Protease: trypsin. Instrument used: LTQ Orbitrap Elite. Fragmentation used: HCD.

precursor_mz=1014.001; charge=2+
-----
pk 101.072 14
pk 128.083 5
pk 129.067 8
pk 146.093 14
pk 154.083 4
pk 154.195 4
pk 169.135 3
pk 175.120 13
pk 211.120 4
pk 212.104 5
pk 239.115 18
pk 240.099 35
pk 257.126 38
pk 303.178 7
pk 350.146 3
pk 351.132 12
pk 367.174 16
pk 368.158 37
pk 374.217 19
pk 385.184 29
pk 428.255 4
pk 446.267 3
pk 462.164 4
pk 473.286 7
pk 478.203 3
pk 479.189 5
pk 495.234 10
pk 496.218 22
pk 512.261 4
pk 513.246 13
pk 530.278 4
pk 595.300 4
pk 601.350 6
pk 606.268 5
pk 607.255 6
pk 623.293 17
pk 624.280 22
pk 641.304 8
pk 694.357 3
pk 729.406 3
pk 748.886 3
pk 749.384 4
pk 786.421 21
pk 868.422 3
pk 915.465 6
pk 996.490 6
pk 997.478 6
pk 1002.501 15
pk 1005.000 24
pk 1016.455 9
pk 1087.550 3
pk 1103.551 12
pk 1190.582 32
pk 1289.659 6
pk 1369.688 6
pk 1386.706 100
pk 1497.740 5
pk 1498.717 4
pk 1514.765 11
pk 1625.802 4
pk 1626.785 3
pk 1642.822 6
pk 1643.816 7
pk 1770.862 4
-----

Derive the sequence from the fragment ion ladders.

Given a precursor m/z of 1014.001 and a charge of 2+, the neutral mass equals 2025.987 Da.

Reading the y ions from the C-terminus, with water plus a proton (19.018) as the start:
y1 175.120: +156.102 = R
y2 303.178: +128.058 = Q
y3 374.217: +71.039 = A
y4 473.286: +99.069 = V
y5 601.350: +128.064 = Q
y6 729.406: +128.056 = Q
y7 786.421: +57.015 = G
y8 915.465: +129.044 = E
y9 1002.501: +87.036 = S
y10 1103.551: +101.050 = T
y11 1190.582: +87.031 = S
y12 1289.659: +99.077 = V
y13 1386.706: +97.047 = P
y14 1514.765: +128.059 = Q
y15 1642.822: +128.057 = Q
From the last y ion to the whole peptide (MH+): 384.17 = a gap of unknown composition

b ladder, starting at 1.007 for a proton, read from the N-terminus:
b2 257.126: +256.119 = a mass that would fit Q + Q
b3 385.184: +128.058 = Q
b4 513.246: +128.062 = Q
b5 641.304: +128.058 = Q

These singly charged ions give only part of the sequence: <gap 256.119>QQQPVSTSEGQQVAQR.

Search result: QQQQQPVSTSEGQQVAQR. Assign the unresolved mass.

- QQ: calculated 256.117, observed 256.119
Whole peptide: calculated 2025.983 Da, measured 2025.987.

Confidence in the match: 0.99
Peak identities:
101.072	a1
175.120	y1
239.115	b2-H2O
240.099	b2-NH3
257.126	b2
303.178	y2
367.174	b3-H2O
368.158	b3-NH3
374.217	y3
385.184	b3
473.286	y4
495.234	b4-H2O
496.218	b4-NH3
513.246	b4
601.350	y5
623.293	b5-H2O
624.280	b5-NH3
641.304	b5
729.406	y6
748.886	y14-H2O^2+
749.384	y14-H2O^2+ iso1
786.421	y7
915.465	y8
1002.501	y9
1005.000	precursor-H2O^2+
1103.551	y10
1190.582	y11
1289.659	y12
1369.688	y13-NH3
1386.706	y13
1497.740	y14-NH3
1514.765	y14
1625.802	y15-NH3
1642.822	y15
1643.816	y15 iso1